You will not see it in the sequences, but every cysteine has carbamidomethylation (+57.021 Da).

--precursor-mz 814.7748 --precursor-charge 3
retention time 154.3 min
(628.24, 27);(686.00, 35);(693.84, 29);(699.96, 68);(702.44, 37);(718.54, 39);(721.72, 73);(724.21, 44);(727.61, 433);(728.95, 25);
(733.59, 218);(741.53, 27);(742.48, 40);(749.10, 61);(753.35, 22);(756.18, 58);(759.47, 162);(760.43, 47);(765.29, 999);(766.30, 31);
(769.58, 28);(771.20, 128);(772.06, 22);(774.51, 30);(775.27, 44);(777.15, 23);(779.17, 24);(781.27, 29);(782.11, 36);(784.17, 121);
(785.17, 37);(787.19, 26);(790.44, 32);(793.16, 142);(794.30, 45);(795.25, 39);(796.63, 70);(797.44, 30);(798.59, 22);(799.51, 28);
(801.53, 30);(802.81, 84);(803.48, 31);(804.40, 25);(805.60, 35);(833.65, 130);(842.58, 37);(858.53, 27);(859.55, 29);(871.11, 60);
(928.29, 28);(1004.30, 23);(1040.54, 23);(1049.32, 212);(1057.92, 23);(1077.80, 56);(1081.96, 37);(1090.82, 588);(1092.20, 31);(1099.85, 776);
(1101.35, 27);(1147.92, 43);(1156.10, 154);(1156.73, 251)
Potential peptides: {"NTIDDLKDQIVDLTVGNNKTLL": 0.99}
Monoisotopic mass: 2441.3013 Da
Error: +0.5 ppm
Share of listed intensity explained: 39%
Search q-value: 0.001
Stretches of unproven order: N1-T14, N17-T20
What each peak is: 702.44 is y6, 733.59 is b13-H2O^2 or b20^3, 759.47 is y7, 760.43 is y7+i, 784.17 is b14-H2O^2, 793.16 is b14^2, 833.65 is b15-H2O^2, 858.53 is y8, 1090.82 is b20-H2O^2, 1099.85 is b20^2, 1156.10 is b21^2

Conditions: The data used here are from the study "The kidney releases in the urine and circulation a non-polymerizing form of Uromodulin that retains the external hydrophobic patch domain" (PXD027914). The sample is from Homo sapiens. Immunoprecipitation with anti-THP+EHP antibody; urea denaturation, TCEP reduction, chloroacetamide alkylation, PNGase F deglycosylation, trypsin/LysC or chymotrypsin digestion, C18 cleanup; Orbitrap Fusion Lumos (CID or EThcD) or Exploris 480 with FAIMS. Experimental condition: method: Orbitrap Fusion Lumos, chymotrypsin digest, CID. Protease used: chymotrypsin. Fragmentation was done with CID. Low-resolution MS/MS; allow 0.5 m/z on fragment masses.